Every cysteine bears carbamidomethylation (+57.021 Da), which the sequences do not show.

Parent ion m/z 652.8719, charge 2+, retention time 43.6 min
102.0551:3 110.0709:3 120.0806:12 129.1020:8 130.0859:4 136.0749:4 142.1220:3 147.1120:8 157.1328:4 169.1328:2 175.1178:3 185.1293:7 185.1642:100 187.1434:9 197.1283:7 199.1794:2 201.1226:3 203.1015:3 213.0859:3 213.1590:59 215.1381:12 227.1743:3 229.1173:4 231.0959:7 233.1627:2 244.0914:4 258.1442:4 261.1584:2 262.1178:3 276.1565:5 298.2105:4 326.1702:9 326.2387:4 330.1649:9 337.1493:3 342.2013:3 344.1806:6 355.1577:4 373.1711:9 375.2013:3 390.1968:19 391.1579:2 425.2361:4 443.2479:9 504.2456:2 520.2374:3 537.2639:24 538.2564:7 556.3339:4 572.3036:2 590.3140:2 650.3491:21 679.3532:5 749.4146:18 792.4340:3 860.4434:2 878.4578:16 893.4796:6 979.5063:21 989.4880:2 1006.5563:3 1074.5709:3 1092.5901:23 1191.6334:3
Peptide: LVLTEVLFNEK
Certainty: high, 99%
Modified residues: none; Formula: C61H101N13O18; Monoisotopic mass: 1303.7388 Da; Error: -7.3 ppm; Explained intensity: 86%; Organism: Homo sapiens; Neutral mass: 1303.729 Da; Stretches of unproven order: L1-V2
Ion assignments: immonium E = 102.0551, immonium F = 120.0806, y1-H2O = 129.1020, y1-NH3 = 130.0859, y1 = 147.1120, a2 = 185.1642, LT-CO internal = 187.1434, LT-H2O internal = 197.1283, EV-CO internal = 201.1226, TE-CO internal = 203.1015, TE-H2O internal = 213.0859, b2 = 213.1590, LT internal = 215.1381, EV internal = 229.1173, TE internal = 231.0959, LF-CO internal = 233.1627, NE internal = 244.0914, y2-H2O = 258.1442, LF internal = 261.1584, FN internal = 262.1178, y2 = 276.1565, LTE-H2O internal = 326.1702, b3 = 326.2387, TEV internal = 330.1649, EVL internal = 342.2013, LTE internal = 344.1806, y3-NH3 = 373.1711, LFN internal = 375.2013, y3 = 390.1968, FNE internal = 391.1579, VLTE internal = 443.2479, LFNE internal = 504.2456, y4-NH3 = 520.2374, y4 = 537.2639, b5 = 556.3339, y5 = 650.3491, y6 = 749.4146, y7-H2O = 860.4434, y7 = 878.4578, y8 = 979.5063, y9-H2O = 1074.5709, y9 = 1092.5901

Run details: Taxon: Homo sapiens. Sample details: run type: fraction series; strain: MHCC97H; material: cells; health: hepatocellular carcinoma; method: Q Exactive, data-dependent LC-MS/MS. Spectra were acquired by HCD fragmentation.